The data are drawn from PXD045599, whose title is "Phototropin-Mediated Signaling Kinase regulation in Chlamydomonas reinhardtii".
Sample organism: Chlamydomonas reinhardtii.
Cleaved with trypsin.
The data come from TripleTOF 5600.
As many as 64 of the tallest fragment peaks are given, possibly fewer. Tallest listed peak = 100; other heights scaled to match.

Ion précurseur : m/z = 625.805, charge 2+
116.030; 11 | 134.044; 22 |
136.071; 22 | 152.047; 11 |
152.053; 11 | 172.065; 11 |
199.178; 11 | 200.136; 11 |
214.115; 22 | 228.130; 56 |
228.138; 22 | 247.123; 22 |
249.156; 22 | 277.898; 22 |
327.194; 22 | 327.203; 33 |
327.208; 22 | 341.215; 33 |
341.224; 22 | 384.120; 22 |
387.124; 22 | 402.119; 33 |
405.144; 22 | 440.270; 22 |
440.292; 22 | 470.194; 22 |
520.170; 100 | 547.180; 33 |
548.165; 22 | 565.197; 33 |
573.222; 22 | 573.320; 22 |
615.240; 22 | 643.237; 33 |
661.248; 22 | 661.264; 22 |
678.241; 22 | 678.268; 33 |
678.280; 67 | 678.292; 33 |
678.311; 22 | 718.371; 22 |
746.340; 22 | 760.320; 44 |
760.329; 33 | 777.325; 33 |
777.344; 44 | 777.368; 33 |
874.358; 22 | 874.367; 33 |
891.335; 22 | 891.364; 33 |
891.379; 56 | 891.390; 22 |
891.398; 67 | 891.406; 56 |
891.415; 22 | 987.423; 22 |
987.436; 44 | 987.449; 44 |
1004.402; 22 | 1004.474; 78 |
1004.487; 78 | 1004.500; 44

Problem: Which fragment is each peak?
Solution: y1+ +D = 134.044, y5+ = 573.320, b4+ = 402.119, b5+ +Y = 565.197, b6+ +L = 678.268, b7+ +V = 777.344, b8+ +N = 891.390, b9+ +L = 1004.474, b4-H2O+ = 384.120, b5-H2O+ = 547.180, b5-NH3+ = 548.165, b6-NH3+ = 661.248, b7-NH3+ = 760.320, b8-NH3+ = 874.358, b9-NH3+ = 987.436, int. LVN = 327.203

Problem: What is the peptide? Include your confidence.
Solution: DGNDYLVNLID (prob. 99%)